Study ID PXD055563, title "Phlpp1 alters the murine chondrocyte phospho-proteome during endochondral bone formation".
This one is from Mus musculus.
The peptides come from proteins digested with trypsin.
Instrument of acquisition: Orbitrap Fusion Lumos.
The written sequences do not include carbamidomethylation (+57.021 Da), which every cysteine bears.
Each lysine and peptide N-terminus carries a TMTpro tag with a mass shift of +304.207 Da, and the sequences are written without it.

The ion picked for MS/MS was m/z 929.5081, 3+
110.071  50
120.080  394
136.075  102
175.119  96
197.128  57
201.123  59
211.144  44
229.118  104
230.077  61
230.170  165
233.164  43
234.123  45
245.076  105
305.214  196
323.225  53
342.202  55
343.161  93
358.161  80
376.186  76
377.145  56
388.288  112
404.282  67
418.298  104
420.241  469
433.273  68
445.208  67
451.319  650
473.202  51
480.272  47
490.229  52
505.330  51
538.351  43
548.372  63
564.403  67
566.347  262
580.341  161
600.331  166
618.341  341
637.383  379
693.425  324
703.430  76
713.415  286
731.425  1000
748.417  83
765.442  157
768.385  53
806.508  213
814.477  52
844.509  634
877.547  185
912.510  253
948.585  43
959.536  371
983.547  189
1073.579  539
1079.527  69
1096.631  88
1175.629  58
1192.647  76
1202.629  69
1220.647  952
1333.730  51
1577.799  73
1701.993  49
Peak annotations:
ion	m/z
Imm-F	120.080
internal-LD-CO	201.123
internal-LD	229.118
internal-DN	230.077
internal-DE	245.076
intact tag	305.214
internal-LLD	342.202
internal-LDN	343.161
internal-LDE	358.161
internal-FLD	376.186
internal-DNF	377.145
b1	420.241
y1	451.319
internal-LDNF	490.229
y2	566.347
b3-H2O	600.331
b3	618.341
y3	637.383
a4	703.430
b4-H2O	713.415
b4	731.425
y4-NH3	748.417
y4	765.442
b5	844.509
y5	912.510
b6	959.536
y6	983.547
b7	1073.579
y7	1096.631
y18-NH3++	1175.629
a8	1192.647
b8-H2O	1202.629
b8	1220.647
b9	1333.730
b11	1577.799
Proposed peptides: {"DPTLLDNFLDEIIAFQADK": 0.99}
Modified residues: only the fixed ones; Chemical formula: C115[13C]14H202N24[15N]4O39; Monoisotopic mass: 2785.5035 Da; Explained intensity: 77%; Protein: Symplekin (Sympk, Q80X82); Protein positions: 66-84; Taxon: Mus musculus; Residues whose order the peaks leave open: P2-T3, D10-E11